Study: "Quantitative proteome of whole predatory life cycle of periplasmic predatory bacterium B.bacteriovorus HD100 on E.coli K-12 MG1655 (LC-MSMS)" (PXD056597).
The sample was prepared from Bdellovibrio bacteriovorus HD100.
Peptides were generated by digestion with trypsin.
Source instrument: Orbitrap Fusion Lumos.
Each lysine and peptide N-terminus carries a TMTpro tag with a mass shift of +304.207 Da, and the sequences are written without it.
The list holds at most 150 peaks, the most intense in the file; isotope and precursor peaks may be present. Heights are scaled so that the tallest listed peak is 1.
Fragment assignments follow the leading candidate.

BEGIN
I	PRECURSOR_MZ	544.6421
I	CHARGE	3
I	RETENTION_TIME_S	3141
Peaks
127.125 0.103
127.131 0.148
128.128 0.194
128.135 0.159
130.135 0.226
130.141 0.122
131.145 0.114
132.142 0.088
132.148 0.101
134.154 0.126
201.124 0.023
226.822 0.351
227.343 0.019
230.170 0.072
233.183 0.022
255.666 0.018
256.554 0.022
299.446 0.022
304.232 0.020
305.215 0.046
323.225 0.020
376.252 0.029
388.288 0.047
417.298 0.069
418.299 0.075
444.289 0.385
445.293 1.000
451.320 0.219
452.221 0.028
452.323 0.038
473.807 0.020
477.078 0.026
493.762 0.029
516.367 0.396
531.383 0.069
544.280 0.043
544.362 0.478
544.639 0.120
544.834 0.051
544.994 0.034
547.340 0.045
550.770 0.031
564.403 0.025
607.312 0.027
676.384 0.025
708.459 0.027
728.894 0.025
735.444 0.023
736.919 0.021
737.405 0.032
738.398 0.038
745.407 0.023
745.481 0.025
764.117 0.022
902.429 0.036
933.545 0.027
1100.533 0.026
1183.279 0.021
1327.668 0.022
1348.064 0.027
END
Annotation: 451.320 = y1 +K | 564.403 = y2 +I | 708.459 = y4 +GS | 418.299 = b1 +I | 547.340 = b2 +E | 676.384 = b3 +E | 305.215 = intact tag | 127.125 = reporter ion | 127.131 = reporter ion | 128.128 = reporter ion | 128.135 = reporter ion | 130.135 = reporter ion | 130.141 = reporter ion | 131.145 = reporter ion | 132.142 = reporter ion | 132.148 = reporter ion | 134.154 = reporter ion | 452.323 = y1 13C
What it could be:
1) IEETM(+15.99)GSIK [fairly high, 90%]
Chemical formula: C58[13C]14H124N12[15N]4O23S | Backbone bonds with an ion: 6 of 8 | From protein: Methyl-accepting chemotaxis protein (Bd3092, Q6MIQ9) | Residues: 262-270 | Taxon: Bdellovibrio bacteriovorus | Observed mass: 1630.904 Da